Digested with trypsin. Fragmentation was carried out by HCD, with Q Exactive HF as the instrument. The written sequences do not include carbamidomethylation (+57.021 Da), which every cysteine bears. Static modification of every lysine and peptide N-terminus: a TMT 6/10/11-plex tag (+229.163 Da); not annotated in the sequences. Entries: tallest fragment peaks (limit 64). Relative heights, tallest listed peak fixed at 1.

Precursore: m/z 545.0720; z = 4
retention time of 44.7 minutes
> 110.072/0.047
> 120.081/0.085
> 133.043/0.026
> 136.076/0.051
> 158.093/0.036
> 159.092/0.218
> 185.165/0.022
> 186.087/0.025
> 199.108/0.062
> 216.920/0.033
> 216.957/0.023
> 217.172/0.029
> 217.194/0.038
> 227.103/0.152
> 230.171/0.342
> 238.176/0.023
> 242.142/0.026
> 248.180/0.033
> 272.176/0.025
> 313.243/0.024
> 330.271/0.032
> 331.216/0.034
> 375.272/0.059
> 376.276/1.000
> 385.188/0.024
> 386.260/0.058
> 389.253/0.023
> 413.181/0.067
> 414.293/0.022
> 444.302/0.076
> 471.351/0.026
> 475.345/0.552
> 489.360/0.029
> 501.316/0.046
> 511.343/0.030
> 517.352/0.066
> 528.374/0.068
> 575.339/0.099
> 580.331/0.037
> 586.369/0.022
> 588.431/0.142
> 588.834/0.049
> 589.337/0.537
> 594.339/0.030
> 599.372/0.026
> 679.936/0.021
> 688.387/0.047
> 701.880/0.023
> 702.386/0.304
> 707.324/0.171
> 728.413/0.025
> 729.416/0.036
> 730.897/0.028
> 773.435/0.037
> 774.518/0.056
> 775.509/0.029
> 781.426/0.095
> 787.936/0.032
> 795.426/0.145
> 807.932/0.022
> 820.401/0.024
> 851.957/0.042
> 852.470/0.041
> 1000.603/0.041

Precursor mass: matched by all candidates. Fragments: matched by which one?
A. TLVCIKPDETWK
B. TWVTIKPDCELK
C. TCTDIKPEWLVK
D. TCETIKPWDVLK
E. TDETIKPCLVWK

Which one? C, TCTDIKPEWLVK. How many b and y ions does each candidate match? 3 for A, 3 for B, 11 for C, 5 for D and 5 for E.

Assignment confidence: 99%
Labelled peaks:
133.043 → immonium C(cam)
159.092 → immonium W
199.108 → internal PE-CO
227.103 → internal PE
230.171 → cleaved tag
238.176 → y2 2+
331.216 → b1
376.276 → y1
413.181 → internal PEW
471.351 → internal IK
475.345 → y2
580.331 → b6-H2O 2+
588.431 → y3
589.337 → b6 2+
702.386 → b8 2+
707.324 → b4
795.426 → b9 2+
820.401 → b5
1000.603 → y6